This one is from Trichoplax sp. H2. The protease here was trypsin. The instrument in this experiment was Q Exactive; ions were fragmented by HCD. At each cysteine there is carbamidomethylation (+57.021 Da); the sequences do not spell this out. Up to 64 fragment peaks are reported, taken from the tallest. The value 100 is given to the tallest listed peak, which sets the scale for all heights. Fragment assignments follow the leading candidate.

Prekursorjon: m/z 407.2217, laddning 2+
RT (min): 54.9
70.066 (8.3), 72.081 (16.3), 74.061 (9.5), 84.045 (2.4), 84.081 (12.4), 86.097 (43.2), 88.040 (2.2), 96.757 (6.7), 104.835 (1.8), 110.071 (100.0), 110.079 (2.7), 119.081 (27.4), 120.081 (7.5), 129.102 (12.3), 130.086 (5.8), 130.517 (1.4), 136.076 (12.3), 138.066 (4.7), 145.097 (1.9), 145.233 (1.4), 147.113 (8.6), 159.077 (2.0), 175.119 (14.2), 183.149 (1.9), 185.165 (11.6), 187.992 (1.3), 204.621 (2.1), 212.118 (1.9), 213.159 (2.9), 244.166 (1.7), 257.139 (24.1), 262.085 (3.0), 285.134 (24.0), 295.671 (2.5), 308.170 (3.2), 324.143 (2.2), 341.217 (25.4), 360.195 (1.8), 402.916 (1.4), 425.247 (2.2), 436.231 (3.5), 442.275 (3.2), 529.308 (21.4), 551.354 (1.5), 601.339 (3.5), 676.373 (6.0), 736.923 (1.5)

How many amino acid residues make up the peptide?
7 residues.

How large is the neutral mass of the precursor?
812.429 Da, i.e. (m/z − 1.00728) × 2.

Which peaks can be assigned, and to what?
175.119 -> y1 +R | 442.275 -> y4 +PGL | 529.308 -> y5 +S | 676.373 -> y6 +F | 285.134 -> b2 +HF | 425.247 -> y4-NH3 | 257.139 -> a2 | 70.066 -> imm P | 86.097 -> imm L/I | 110.071 -> imm H | 120.081 -> imm F

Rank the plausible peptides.
HFSPGLR
Probability: 95%
Other possibilities: none found

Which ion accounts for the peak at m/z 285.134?
Ion b2 is the peak at m/z 285.134: the first 2 residues (HF), charge 1+.

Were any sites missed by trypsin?
There are none.

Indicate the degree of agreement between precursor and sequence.
The theoretical value, m/z 407.2219, yields a relative error of -0.6 ppm.

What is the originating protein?
N-acetyltransferase domain-containing protein (TRIADDRAFT_61619, B3SBH5, Trichoplax adhaerens), residues 138 to 144.